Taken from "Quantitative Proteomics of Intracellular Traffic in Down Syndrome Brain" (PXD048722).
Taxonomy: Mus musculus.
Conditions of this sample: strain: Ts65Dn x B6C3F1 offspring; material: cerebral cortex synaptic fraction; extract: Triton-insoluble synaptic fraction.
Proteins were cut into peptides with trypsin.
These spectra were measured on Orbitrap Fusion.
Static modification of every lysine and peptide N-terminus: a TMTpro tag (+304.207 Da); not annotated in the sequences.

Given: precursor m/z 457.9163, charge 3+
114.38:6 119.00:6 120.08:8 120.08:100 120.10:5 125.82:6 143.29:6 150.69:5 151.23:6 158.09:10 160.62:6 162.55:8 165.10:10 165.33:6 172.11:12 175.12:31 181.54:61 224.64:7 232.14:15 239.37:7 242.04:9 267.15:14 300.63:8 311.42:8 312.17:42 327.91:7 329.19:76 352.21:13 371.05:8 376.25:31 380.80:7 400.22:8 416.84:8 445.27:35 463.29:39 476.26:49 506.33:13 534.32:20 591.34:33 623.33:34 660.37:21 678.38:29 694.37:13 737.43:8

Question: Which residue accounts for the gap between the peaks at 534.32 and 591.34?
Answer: The gap comes to 57.02. The residue that fits is glycine (G), residue mass 57.02.

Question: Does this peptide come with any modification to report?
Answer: Nope.

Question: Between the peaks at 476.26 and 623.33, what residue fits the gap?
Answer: They sit 147.07 apart, and that matches phenylalanine (F) (residue mass 147.07).

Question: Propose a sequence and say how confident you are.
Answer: ASAGSAFFPGR - very strong

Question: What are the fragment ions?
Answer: 120.08 immonium F, 329.19 y3, 476.26 y4, 312.17 y5^2, 463.29 b2, 445.27 b2-H2O, 623.33 y5, 591.34 b4, 376.25 b1, 175.12 y1, 678.38 b5, 660.37 b5-H2O, 534.32 b3, 232.14 y2, 694.37 y6, 506.33 a3, 165.10 y3^2, 158.09 y1-NH3

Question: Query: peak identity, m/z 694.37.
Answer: You are looking at y6 at m/z 694.37, which corresponds to the last 6 residues (AFFPGR), charge 1+.